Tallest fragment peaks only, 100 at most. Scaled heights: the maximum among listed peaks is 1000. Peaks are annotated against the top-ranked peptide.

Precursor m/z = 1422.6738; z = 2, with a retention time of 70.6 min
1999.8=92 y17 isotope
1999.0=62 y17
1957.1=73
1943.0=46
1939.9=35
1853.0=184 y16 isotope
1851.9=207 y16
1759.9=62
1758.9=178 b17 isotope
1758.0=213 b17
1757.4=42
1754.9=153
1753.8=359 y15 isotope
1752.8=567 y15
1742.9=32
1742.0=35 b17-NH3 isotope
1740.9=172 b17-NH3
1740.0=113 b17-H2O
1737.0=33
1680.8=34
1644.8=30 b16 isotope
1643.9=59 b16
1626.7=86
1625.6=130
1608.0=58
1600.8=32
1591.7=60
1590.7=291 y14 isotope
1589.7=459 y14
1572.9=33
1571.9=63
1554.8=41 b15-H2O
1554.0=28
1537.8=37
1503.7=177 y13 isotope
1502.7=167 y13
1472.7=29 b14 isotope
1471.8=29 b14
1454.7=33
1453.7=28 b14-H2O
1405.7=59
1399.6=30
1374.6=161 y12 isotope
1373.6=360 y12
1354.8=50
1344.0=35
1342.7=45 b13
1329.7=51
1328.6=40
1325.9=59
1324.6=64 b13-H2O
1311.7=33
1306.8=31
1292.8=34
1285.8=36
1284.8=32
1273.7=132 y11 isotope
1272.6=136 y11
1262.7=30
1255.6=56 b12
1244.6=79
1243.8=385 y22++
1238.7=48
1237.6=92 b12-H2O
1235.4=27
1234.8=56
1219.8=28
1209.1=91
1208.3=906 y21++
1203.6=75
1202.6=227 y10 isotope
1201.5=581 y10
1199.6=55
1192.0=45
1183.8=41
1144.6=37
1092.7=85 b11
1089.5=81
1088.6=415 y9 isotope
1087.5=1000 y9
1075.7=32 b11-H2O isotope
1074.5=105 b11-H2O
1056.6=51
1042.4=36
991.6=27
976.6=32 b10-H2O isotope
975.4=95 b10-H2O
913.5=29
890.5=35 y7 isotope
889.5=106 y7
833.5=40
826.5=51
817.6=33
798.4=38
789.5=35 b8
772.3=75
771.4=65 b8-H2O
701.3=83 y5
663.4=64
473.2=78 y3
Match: SATVAPYVGFVYSETANPTGMEVYYK
P(correct): 99%
Runners-up: nothing close
Modifications: none; Theoretical neutral mass: 2843.3364 Da; Explained intensity: 77%; Bond coverage: 15 of 25; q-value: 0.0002; Precursor neutral mass: 2843.333 Da

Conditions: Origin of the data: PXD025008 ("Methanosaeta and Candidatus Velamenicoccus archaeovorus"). Recorded for this sample: run type: fraction series; organism: Methanosaeta and Candidatus Velamenicoccus archaeovorus (enrichment culture); material: cells; medium: methanogenic medium with limonene as carbon source; extract: 10 000 S pellet (10kS cells); fraction: gel slice 01. The peptides result from digestion with trypsin. MS2 spectra: CID, acquired on LTQ Orbitrap Velos. Fragment masses are of low resolution, good to about 0.5 m/z.